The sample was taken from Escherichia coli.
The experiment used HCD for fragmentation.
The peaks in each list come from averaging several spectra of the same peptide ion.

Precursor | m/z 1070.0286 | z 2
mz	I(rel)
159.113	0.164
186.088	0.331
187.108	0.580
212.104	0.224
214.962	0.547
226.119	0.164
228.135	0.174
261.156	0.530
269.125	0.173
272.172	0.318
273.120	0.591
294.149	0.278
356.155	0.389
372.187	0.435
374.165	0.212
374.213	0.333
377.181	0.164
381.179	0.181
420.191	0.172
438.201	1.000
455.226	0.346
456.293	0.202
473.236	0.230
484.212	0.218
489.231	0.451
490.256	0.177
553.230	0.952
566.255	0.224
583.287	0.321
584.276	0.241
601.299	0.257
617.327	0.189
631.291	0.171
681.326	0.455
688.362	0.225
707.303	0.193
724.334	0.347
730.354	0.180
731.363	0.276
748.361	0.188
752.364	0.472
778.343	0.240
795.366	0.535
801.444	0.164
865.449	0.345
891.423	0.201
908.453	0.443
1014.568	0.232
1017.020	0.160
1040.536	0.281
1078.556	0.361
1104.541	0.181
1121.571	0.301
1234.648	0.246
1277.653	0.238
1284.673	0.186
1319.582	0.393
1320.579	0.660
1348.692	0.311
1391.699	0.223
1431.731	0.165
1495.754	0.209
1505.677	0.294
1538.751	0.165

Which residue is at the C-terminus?
That is lysine (K).

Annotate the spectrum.
y2 +M[Oxidation]K = 294.149, y3 +S = 381.179, y4 +G = 438.201, y5 +D = 553.230, y6 +K[Carbamyl] = 724.334, y7 +A = 795.366, y8 +L = 908.453, y10 +NV = 1121.571, y12 +GV = 1277.653, y13 +N = 1391.699, y14 +F = 1538.751, b2 +VS = 187.108, b4 +GQ = 372.187, b5 +T = 473.236, b6 +Q = 601.299, b7 +F = 748.361, y4-18 = 420.191, y5-64 = 489.231, y6-17 = 707.303, y7-64 = 731.363, y7-17 = 778.343, y8-17 = 891.423, y10-17 = 1104.541, b3-18 = 226.119, b5-18 = 455.226, b6-18 = 583.287, b6-17 = 584.276, b7-18 = 730.354, a2 = 159.113, int GQ = 186.088, int SGQ = 273.120, int SGQT = 374.165, int TQF = 377.181

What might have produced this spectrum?
- VSGQTQFNGVNVLAK[Carbamyl]DGSM[Oxidation]K (prob. 0.99)

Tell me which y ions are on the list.
y2, y3, y4, y5, y6, y7, y8, y10, y12, y13 and y14.

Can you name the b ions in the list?
b2, b4, b5, b6 and b7.

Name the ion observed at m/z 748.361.
m/z 748.361 is due to b7, that is, the first 7 residues (VSGQTQF), charge 1+.